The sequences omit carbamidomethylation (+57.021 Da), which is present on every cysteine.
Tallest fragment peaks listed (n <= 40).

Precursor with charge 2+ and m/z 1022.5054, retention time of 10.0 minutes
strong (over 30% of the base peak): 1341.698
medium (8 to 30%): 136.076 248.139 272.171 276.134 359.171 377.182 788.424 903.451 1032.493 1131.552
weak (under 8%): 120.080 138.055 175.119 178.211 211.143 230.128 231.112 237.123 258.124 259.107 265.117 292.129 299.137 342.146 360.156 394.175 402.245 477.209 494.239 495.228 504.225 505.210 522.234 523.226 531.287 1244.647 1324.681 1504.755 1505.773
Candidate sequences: {"QFTYYPLVEDKEEVQR": "99%"}
Modifications: none
Elemental formula: C93H138N22O30
Error: +0.6 ppm
Intensity explained: 79%
Bonds covered: 12 of 15
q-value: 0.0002
Precursor neutral mass: 2042.996 Da
Stretches of unproven order: Q1-F2, K11-E12, V14-Q15
Assigned peaks: [(1341.698, "y11"), (788.424, "y6"), (136.076, "immonium Y"), (276.134, "b2"), (1032.493, "y8"), (359.171, "b3-H2O"), (248.139, "a2"), (377.182, "b3"), (1131.552, "y9"), (903.451, "y7"), (1244.647, "y10"), (360.156, "b3-NH3"), (1504.755, "y12"), (1324.681, "y11-NH3"), (175.119, "y1"), (531.287, "y4"), (522.234, "b4-H2O"), (237.123, "int(TY-CO)"), (211.143, "int(PL)"), (402.245, "y3"), (259.107, "b2-NH3"), (265.117, "int(TY)"), (120.080, "immonium F"), (258.124, "b2-H2O")]

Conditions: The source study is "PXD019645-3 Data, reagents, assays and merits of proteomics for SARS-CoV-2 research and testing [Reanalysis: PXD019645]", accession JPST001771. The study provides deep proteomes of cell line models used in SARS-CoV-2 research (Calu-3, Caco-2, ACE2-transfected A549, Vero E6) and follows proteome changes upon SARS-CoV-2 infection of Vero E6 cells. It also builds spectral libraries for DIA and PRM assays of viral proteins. Recorded for this sample: material: cells. Cleavage enzyme: trypsin. MS used: Orbitrap Fusion Lumos.